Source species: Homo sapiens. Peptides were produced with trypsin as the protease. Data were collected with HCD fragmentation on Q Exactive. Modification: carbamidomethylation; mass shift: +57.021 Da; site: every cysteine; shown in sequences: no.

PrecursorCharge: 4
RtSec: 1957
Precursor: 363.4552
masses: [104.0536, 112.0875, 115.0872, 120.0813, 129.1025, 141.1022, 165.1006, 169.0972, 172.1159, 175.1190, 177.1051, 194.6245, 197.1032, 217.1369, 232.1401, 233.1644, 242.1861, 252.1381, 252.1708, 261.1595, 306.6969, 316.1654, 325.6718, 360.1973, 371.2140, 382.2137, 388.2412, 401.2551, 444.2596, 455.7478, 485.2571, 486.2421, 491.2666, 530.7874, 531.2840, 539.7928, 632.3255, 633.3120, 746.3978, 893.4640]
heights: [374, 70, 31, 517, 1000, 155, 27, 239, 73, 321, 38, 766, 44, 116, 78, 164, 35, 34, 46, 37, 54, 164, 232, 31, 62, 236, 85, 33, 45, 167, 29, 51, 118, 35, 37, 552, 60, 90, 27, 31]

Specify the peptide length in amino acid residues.
The peptide is 12 residues long.

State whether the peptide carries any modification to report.
No, there is none to report.

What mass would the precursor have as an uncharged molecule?
1449.792 Da, the result of (m/z minus 1.00728) times 4.

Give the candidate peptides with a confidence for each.
- MLKPAFIFDGRR, probability 0.99

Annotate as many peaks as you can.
{"175.1190": "y1", "388.2412": "y3", "194.6245": "y3²⁺", "252.1381": "y4²⁺", "325.6718": "y5²⁺", "382.2137": "y6²⁺", "455.7478": "y7²⁺", "491.2666": "y8²⁺", "539.7928": "y9²⁺", "360.1973": "y9³⁺", "371.2140": "y3-NH3", "485.2571": "y4-H2O", "486.2421": "y4-NH3", "632.3255": "y5-H2O", "633.3120": "y5-NH3", "746.3978": "y6-NH3", "893.4640": "y7-NH3", "530.7874": "y9-H2O²⁺", "531.2840": "y9-NH3²⁺", "217.1369": "a2", "141.1022": "internal PA-CO", "169.0972": "internal PA", "233.1644": "internal FI-CO", "242.1861": "internal LK", "261.1595": "internal FI", "316.1654": "internal PAF", "444.2596": "internal KPAF", "104.0536": "imm. M", "112.0875": "imm. R-NH3", "120.0813": "imm. F"}